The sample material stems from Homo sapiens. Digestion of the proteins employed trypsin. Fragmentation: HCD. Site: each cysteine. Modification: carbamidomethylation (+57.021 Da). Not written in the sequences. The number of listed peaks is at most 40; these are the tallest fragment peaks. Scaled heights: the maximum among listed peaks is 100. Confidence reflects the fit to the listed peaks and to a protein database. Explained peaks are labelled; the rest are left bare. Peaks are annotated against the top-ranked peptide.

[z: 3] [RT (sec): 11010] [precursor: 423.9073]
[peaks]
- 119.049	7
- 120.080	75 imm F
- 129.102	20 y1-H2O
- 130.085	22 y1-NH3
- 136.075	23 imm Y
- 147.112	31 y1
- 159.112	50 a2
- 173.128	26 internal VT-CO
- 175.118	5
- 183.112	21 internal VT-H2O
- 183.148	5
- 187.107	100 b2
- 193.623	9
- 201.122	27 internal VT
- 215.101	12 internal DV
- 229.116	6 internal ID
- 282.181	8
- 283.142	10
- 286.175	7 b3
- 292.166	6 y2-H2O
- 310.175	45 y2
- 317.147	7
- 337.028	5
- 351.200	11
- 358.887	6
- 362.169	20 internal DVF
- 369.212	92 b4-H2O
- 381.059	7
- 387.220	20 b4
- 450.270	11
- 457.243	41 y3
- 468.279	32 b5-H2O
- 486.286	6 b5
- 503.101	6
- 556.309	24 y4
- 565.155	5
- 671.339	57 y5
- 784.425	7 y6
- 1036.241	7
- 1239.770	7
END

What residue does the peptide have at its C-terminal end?
Lysine, i.e. K.

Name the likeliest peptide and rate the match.
SVVTVIDVFYK, very strong